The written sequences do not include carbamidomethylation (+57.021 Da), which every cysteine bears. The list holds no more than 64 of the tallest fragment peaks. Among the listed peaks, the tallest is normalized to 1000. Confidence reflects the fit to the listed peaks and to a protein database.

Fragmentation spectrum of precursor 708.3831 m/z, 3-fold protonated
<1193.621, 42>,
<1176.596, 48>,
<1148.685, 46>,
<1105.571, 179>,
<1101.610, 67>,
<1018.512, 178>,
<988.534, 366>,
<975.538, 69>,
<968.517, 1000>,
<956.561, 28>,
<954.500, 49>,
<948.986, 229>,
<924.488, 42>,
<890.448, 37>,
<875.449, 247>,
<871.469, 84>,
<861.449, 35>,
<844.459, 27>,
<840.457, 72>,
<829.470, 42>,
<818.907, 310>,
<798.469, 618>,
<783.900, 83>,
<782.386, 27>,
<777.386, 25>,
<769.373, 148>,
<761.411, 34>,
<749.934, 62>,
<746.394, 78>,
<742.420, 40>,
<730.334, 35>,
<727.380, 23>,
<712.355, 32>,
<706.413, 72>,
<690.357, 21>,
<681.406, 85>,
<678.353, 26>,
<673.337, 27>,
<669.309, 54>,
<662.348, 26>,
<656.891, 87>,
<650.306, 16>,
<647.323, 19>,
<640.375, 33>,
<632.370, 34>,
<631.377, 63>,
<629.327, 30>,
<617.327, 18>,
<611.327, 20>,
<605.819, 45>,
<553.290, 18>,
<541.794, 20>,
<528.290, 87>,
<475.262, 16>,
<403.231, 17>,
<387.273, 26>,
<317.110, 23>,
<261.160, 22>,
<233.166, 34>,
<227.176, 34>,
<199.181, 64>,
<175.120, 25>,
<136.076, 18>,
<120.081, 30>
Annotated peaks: 968.52 is y8 | 818.91 is y13^2 | 875.45 is y14^2 | 948.99 is y15^2 | 1105.57 is y9 | 769.37 is y12^2 | 528.29 is y4 | 871.47 is y7 | 199.18 is a2 | 742.42 is y6 | 233.17 is IF-CO internal | 227.18 is b2 | 629.33 is y5 | 120.08 is immonium F | 175.12 is y1 | 261.16 is IF internal | 611.33 is y5-H2O | 553.29 is y9^2
Ranked matches:
- LIFIVDVW(+31.99)HPELTPQQR: fairly confident, 85%
- none of these: doubtful, 15%
Modifications: dioxidation on W8
Formula: C99H151N25O27
Calculated mass: 2122.1211 Da
Precursor mass error: +3.0 ppm
Intensity explained: 47%
From protein: Aspartyl/asparaginyl beta-hydroxylase (ASPH, Q12797)

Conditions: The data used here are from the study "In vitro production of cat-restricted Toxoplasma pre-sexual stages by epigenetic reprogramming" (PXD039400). Species listed for the study: Homo sapiens and Toxoplasma gondii RH. Experimental condition: strain: RH AP2XII-1 mAID / AP2XI-2 mAID; material: infected human foreskin fibroblast cells; genotype: AP2XII-1 and AP2XI-2 conditional double knockdown (auxin-inducible degron); treatment: indole-3-acetic acid (AP2 depletion); time: 48 h; medium: DMEM with 10% fetal bovine serum. Protein cleavage by trypsin. Note that the instrument was Q Exactive HF.